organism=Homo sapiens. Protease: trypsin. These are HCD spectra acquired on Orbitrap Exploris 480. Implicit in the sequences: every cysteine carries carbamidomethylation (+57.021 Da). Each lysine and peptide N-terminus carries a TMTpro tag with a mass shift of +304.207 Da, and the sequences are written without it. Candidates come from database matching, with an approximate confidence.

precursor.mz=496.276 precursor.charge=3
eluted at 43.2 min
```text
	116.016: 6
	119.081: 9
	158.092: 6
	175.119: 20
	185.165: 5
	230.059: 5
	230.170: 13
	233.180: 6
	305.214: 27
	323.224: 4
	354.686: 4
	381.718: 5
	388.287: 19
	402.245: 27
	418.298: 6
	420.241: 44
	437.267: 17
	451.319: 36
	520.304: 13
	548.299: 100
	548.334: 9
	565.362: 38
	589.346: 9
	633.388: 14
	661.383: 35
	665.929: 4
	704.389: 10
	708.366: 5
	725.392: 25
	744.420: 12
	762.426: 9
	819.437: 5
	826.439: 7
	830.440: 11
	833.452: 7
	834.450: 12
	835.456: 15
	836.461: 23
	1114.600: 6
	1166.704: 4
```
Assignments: 451.319 (y1), 565.362 (y2), 725.392 (y3), 826.439 (y4), 420.241 (b1), 548.299 (b2), 661.383 (b3), 762.426 (b4), 548.334 (y2-NH3), 708.366 (y3-NH3), 354.686 (y3-NH3^2), 744.420 (b4-H2O), 520.304 (a2), 633.388 (a3), 305.214 (intact tag)
Shortlist:
1. DQLTCNK (prob. 99%)
Calculated monoisotopic mass: 1485.8107 Da; Bond coverage: 6 of 6; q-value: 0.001; Measured neutral mass: 1485.806 Da; Residues whose order the peaks leave open: none